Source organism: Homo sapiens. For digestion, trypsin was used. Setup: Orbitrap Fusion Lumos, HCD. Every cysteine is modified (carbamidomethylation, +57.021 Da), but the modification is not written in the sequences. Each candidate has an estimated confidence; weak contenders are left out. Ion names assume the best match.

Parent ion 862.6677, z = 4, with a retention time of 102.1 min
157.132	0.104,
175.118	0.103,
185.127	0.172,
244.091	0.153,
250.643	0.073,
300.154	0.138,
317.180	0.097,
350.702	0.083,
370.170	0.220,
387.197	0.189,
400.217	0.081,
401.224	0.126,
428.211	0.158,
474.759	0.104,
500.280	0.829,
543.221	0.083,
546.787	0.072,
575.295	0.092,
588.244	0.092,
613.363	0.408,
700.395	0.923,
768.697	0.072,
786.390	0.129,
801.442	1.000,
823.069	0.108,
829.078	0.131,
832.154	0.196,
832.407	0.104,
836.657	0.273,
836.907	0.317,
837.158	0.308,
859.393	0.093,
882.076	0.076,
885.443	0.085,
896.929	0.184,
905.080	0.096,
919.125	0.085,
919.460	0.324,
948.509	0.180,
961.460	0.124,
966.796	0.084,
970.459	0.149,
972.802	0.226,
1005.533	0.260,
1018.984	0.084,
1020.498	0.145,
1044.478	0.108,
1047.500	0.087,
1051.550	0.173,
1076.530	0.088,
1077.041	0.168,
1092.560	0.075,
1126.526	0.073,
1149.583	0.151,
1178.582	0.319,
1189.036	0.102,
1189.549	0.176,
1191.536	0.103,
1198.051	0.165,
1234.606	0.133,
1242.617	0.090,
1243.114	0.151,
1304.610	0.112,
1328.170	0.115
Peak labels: none
Suggested sequence: unassigned
Neutral mass: 3446.642 Da